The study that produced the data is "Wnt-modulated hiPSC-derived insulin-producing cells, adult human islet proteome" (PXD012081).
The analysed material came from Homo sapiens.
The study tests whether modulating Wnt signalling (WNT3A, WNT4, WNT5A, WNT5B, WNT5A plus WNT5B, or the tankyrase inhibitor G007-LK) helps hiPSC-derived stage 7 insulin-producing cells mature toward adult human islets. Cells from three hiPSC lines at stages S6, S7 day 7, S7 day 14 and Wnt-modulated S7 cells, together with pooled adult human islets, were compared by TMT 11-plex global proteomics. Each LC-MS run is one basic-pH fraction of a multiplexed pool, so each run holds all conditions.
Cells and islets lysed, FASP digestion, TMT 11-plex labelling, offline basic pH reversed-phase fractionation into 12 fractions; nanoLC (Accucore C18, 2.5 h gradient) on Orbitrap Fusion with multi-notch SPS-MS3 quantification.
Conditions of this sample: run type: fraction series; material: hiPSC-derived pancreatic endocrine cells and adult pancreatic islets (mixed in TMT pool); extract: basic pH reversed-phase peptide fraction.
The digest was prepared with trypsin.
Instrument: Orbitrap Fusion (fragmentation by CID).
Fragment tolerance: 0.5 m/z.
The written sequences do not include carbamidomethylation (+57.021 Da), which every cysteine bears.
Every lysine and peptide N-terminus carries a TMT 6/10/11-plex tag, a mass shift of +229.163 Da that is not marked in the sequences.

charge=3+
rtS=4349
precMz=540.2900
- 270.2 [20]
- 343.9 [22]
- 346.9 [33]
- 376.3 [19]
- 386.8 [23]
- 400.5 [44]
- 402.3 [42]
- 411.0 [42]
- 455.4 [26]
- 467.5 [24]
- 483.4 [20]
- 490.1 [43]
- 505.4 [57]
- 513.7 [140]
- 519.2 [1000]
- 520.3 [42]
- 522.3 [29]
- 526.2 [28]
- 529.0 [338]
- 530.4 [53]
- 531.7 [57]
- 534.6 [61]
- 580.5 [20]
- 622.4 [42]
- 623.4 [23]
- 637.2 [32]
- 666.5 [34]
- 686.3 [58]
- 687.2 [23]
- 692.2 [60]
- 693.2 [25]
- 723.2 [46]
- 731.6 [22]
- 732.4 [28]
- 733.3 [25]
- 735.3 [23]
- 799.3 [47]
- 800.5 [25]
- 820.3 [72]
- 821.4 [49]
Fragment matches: 686.3 = y5, 799.3 = y6, 529.0 = b3, 692.2 = b4, 820.3 = b5, 687.2 = y5 13C, 693.2 = b4 13C, 821.4 = b5 13C
Putative peptide: DIAYQLM[Oxidation]HNIR 0.99
Molecular formula: C68[13C]4H116N19[15N]O20S; Calculated mass: 1617.8500 Da; Cleavages seen: 4 of 10; Source protein: Alkaline phosphatase, tissue-nonspecific isozyme (ALPL, P05186); Stretches of unproven order: D1-A3, M7-R11